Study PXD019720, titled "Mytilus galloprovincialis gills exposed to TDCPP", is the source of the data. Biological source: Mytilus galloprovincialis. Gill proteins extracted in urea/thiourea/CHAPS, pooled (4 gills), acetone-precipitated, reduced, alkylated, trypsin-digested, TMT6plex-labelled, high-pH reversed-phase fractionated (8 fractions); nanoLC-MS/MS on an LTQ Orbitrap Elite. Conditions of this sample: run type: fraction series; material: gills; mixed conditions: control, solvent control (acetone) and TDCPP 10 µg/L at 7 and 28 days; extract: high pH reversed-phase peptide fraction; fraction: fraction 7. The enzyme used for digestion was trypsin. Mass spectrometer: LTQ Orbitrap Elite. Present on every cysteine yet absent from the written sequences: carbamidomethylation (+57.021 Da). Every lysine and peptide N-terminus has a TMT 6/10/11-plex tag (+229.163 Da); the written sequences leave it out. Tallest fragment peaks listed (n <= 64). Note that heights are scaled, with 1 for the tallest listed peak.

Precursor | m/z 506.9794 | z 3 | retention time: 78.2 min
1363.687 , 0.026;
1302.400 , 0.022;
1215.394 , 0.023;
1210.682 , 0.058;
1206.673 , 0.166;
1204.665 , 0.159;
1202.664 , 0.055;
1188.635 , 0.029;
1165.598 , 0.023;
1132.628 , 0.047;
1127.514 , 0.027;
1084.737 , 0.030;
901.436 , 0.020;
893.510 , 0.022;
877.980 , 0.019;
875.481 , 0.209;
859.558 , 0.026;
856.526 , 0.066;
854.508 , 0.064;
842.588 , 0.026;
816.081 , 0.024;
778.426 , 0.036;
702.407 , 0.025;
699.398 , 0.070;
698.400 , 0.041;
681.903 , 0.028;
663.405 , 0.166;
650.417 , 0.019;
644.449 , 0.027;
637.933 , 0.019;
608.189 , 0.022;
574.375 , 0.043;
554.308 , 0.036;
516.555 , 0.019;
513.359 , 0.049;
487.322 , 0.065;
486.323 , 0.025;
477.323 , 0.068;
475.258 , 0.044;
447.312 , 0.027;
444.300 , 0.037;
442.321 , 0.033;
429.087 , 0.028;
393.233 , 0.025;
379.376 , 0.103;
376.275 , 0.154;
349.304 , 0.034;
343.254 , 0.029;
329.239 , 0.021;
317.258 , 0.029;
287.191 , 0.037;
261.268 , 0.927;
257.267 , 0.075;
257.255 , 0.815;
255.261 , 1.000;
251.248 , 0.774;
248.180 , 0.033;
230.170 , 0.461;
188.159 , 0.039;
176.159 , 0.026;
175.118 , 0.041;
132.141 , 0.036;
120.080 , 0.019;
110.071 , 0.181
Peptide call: GKPDWTK - 0.90
PTMs: only the fixed ones
Molecular formula: C62[13C]12H118N13[15N]3O17
Calculated mass: 1517.9174 Da
Error: -0.7 ppm
Cleavages seen: 6 of 6
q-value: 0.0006
Neutral mass: 1517.916 Da
Residues whose order the peaks leave open: none
Annotated peaks:
376.275: y1
477.323: y2
663.405: y3
778.426: y4
875.481: y5
287.191: b1
644.449: b2
856.526: b4
230.170: tag ion